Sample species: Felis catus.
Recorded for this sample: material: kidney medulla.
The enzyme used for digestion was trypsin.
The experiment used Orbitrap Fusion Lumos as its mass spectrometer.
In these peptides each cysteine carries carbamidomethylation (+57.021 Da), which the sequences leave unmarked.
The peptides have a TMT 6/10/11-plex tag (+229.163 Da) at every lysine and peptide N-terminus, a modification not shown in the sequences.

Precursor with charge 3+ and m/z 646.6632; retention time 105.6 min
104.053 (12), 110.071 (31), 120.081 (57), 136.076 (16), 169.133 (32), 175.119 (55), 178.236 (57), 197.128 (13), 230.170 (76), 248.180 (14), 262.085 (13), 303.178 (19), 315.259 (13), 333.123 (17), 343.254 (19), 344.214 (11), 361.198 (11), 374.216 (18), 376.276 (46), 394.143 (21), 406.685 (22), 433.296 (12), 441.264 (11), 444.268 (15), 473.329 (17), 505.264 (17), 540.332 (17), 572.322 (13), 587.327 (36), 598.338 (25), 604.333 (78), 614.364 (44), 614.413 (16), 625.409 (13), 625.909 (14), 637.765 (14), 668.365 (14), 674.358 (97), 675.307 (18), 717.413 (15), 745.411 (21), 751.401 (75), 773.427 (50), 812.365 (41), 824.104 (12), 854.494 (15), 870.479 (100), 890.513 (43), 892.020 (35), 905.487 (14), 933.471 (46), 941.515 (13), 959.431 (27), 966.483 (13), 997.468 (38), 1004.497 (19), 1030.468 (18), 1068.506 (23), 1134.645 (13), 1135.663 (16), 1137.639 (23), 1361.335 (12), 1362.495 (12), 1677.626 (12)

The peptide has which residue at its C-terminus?
Arginine, R.

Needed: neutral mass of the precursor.
1936.968 Da, which is the difference m/z − 1.00728 multiplied by 3.

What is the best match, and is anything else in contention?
{"M[Oxidation]GAVFMDAPVSGGVGAAR": "99%"}

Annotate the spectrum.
[(870.479, "y10"), (674.358, "y8"), (604.333, "b4"), (230.170, "whole tag"), (751.401, "b5"), (120.081, "immonium F"), (175.119, "y1"), (773.427, "y9"), (933.471, "b7-CH4SO"), (997.468, "b7"), (587.327, "y7"), (1068.506, "b8"), (394.143, "FMD internal"), (374.216, "y4"), (540.332, "b4-CH4SO"), (505.264, "b3"), (941.515, "y11"), (104.053, "immonium M"), (441.264, "b3-CH4SO")]

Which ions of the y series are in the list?
y1, y4, y7, y8, y9, y10 and y11.